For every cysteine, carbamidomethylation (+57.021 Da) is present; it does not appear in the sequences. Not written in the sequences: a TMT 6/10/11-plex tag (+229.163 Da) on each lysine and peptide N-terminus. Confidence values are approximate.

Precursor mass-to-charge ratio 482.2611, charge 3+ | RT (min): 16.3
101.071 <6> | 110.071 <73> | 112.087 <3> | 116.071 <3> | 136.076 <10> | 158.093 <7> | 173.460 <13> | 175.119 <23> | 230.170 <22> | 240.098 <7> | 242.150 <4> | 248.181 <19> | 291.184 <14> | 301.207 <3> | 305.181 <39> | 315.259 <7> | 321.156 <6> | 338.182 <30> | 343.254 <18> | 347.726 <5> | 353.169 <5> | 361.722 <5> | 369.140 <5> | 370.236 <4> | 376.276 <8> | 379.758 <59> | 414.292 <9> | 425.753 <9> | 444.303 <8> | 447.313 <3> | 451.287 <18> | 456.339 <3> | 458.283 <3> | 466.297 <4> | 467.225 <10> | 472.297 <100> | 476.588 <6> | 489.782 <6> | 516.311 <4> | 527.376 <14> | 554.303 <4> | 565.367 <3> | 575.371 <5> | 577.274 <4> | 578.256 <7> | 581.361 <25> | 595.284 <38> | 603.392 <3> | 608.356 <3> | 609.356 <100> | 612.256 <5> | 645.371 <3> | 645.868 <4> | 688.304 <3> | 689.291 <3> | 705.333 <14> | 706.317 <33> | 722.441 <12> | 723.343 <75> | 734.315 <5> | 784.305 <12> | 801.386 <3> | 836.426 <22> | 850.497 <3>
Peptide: IEHIQQEYR (0.90)
Mods: only the fixed ones
Chemical formula: C61[13C]4H102N17[15N]O19
Precursor mass error: -4.0 ppm
Explained intensity: 75%
Cleavages seen: 8 of 8
Protein: Cilia- and flagella-associated protein 53 (CFAP53, Q96M91)
Organism: Homo sapiens
Precursor neutral mass: 1443.761 Da
Interpreted peaks:
101.071 <6> "immonium Q" | 110.071 <73> "immonium H" | 112.087 <3> "immonium R-NH3" | 116.071 <3> "?" | 136.076 <10> "immonium Y" | 158.093 <7> "y1-NH3" | 173.460 <13> "?" | 175.119 <23> "y1" | 230.170 <22> "intact tag" | 240.098 <7> "?" | 242.150 <4> "int(IQ)" | 248.181 <19> "?" | 291.184 <14> "?" | 301.207 <3> "?" | 305.181 <39> "b3^2" | 315.259 <7> "a1" | 321.156 <6> "y2-NH3" | 338.182 <30> "y2" | 343.254 <18> "b1" | 347.726 <5> "?" | 353.169 <5> "y5-H2O^2" | 361.722 <5> "b4^2" | 369.140 <5> "?" | 370.236 <4> "?" | 376.276 <8> "?" | 379.758 <59> "?" | 414.292 <9> "?" | 425.753 <9> "b5^2" | 444.303 <8> "a2" | 447.313 <3> "?" | 451.287 <18> "?" | 456.339 <3> "?" | 458.283 <3> "?" | 466.297 <4> "?" | 467.225 <10> "y3" | 472.297 <100> "b2" | 476.588 <6> "precursor-NH3^3" | 489.782 <6> "b6^2" | 516.311 <4> "?" | 527.376 <14> "?" | 554.303 <4> "b7^2" | 565.367 <3> "?" | 575.371 <5> "?" | 577.274 <4> "y4-H2O" | 578.256 <7> "y4-NH3" | 581.361 <25> "a3" | 595.284 <38> "y4" | 603.392 <3> "?" | 608.356 <3> "?" | 609.356 <100> "b3" | 612.256 <5> "?" | 645.371 <3> "?" | 645.868 <4> "?" | 688.304 <3> "?" | 689.291 <3> "?" | 705.333 <14> "y5-H2O" | 706.317 <33> "y5-NH3" | 722.441 <12> "b4" | 723.343 <75> "y5" | 734.315 <5> "?" | 784.305 <12> "?" | 801.386 <3> "?" | 836.426 <22> "y6" | 850.497 <3> "b5"

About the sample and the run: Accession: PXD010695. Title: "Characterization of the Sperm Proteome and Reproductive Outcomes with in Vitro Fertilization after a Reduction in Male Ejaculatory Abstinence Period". The sample is from Homo sapiens. The peptides result from digestion with trypsin. Recorded with HCD fragmentation (instrument: Orbitrap Fusion).